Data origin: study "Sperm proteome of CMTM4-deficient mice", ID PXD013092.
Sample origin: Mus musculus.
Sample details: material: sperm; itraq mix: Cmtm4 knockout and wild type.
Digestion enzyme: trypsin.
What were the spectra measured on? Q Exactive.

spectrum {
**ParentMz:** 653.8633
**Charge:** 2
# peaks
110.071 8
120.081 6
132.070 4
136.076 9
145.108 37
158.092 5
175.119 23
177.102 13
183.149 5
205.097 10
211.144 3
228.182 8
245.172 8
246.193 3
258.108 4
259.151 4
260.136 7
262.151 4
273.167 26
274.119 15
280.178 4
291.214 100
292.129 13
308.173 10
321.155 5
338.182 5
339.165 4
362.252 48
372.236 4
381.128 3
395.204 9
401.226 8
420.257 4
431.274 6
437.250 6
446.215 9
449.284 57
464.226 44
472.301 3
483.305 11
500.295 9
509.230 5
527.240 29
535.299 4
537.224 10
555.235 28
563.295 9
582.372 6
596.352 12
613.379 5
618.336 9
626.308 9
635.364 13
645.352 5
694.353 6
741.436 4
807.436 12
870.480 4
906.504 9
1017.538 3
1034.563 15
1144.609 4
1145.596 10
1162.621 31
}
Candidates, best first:
1. (itraq4)-QQVLQEVYR 0.99
Formula: C55[13C]3H95N16[15N]O17
Calculated mass: 1305.7163 Da
Precursor mass error: -3.2 ppm
Share of listed intensity explained: 28%
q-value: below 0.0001
Peak assignments:
  145.108 intact tag
  273.167 b1
  175.119 y1
  1034.563 y8
  596.352 b4-NH3
  807.436 y6
  136.076 imm. Y
  906.504 y7
  500.295 b3
  401.226 b2
  245.172 a1
  437.250 y3
  694.353 y5
  645.352 prec-NH3++
  613.379 b4
  321.155 y2-NH3
  338.182 y2
  158.092 y1-NH3
  870.480 b6
  339.165 y5-NH3++
  741.436 b5
  1017.538 y8-NH3
  472.301 a3